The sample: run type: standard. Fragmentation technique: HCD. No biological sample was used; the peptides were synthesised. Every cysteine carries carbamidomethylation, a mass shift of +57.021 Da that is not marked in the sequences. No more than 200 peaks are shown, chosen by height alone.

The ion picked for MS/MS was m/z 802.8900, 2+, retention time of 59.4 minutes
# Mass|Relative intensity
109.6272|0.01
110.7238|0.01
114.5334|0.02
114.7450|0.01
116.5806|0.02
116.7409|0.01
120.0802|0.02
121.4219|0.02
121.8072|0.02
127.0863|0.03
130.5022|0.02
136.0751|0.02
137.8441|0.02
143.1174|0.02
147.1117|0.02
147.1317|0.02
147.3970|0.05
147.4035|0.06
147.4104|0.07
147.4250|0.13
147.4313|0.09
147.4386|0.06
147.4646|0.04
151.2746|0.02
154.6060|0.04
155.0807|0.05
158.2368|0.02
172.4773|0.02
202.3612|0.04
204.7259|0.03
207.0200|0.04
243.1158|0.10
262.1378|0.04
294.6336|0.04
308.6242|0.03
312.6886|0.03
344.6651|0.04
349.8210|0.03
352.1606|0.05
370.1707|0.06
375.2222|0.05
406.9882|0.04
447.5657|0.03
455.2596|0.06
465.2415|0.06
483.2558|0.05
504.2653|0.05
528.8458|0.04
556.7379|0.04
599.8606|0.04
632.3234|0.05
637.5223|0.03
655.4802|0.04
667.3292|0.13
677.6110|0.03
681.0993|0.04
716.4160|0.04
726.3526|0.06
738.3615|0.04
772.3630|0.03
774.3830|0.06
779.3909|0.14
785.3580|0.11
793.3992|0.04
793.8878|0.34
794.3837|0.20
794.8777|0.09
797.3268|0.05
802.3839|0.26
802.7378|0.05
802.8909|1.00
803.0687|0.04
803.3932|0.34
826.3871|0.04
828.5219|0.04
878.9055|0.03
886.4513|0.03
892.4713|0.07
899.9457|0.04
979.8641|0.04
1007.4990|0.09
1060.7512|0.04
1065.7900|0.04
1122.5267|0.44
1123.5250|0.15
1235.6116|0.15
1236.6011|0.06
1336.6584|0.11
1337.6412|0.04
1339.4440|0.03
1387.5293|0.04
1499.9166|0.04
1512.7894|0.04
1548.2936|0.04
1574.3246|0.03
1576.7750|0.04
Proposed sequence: GPNTLDDLFQELDK
Estimated probability: 0.99
Modified residues: none
Molecular formula: C70H109N17O26
Error: -4.7 ppm
Measured neutral mass: 1603.765 Da
Order not fixed by the main ion series: none
Identified fragments:
147.1117  y(1)+
262.1378  y(2)+
375.2222  y(3)+
504.2653  y(4)+
632.3234  y(5)+
779.3909  y(6)+
892.4713  y(7)+
1007.4990  y(8)+
1122.5267  y(9)+
1235.6116  y(10)+
1336.6584  y(11)+
774.3830  y(13)++
155.0807  b(2)+
370.1707  b(4)+
483.2558  b(5)+
826.3871  b(8)+
352.1606  b(4)-H2O+
465.2415  b(5)-H2O+
127.0863  a(2)+
455.2596  a(5)+
793.8878  parent-H2O++
802.8909  parent++
120.0802  imm. F
794.3837  parent-H2O++ M+1
803.3932  parent++ M+1
1123.5250  y(9)+ M+1